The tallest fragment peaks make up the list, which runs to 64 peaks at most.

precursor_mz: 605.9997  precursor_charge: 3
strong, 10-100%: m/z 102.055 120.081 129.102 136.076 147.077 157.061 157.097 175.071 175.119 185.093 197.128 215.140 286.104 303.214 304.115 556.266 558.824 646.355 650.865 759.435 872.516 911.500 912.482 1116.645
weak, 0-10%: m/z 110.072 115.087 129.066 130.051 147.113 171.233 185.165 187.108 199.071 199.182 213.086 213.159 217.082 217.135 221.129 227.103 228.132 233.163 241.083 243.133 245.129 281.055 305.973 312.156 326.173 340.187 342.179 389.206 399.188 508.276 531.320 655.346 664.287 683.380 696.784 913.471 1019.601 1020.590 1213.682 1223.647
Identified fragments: y1 at 175.119 | y2 at 303.214 | y4 at 531.320 | y5 at 646.355 | y6 at 759.435 | y7 at 872.516 | y8 at 1019.601 | y9 at 1116.645 | y9^2 at 558.824 | y10 at 1213.682 | y11^2 at 650.865 | b2 at 175.071 | b3 at 304.115 | b2-H2O at 157.061 | b3-H2O at 286.104 | b4-H2O at 399.188 | a2 at 147.077 | internal SP-CO at 157.097 | internal SP at 185.093 | internal IV-CO at 185.165 | internal VS at 187.108 | internal SE-H2O at 199.071 | internal IV at 213.159 | internal EI-CO at 215.140 | internal SE at 217.082 | internal PF-CO at 217.135 | internal EI at 243.133 | internal PF at 245.129 | internal PPF at 342.179 | internal PPFILD at 683.380 | E immonium at 102.055 | F immonium at 120.081
Best candidate: SSEIVSPPFILDIDKR - 0.99
Mass error: -0.3 ppm
Matched intensity: 73%
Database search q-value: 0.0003
Protein match: Stage 0 sporulation protein A homolog (CD630_17820, Q186Z2)
Protein positions: 143-158
Organism: Clostridioides difficile

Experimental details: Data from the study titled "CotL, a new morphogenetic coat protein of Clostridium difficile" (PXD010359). The sample was taken from Clostridioides difficile 630. Sample details: strain: 630; material: spores; extract: total spore proteins, urea 8 M. Proteolysis was carried out with trypsin. MS2 spectra: HCD, acquired on Q Exactive HF.